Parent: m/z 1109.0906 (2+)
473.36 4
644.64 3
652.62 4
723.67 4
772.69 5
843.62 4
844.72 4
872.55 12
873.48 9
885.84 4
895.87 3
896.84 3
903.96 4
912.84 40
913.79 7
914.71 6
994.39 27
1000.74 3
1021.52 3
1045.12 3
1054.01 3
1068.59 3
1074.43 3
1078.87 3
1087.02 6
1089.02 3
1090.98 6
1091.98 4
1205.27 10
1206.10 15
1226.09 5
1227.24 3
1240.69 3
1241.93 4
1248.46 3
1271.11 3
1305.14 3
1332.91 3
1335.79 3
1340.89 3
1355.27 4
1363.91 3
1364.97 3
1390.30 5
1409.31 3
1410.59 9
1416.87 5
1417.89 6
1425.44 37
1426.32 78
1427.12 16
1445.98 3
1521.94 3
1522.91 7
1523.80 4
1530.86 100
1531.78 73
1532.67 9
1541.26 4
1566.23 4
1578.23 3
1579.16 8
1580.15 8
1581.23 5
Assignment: MVYPWGEELNLLQSLAVVR
ID confidence: probable, 90%
Close rivals: none close
Modifications: none | Molecular formula: C102H161N25O28S | Precursor error: +0.1 ppm | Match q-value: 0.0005 | Measured neutral mass: 2216.167 Da | Residues the ladder does not order: M1-V2, P4-R19
Labelled peaks: b4-H2O 473.36, y16++ 912.84, y17++ 994.39, y14-H2O 1522.91

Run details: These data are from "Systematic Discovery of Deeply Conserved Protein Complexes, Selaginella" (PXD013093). Sample: Selaginella moellendorffii. Sample details: run type: fraction series; material: green tissue; extract: native protein extract, size exclusion chromatography; fraction: SEC fraction 23. Protease: trypsin. Run on Orbitrap Fusion Lumos. Expect fragment mass errors of up to 0.5 m/z.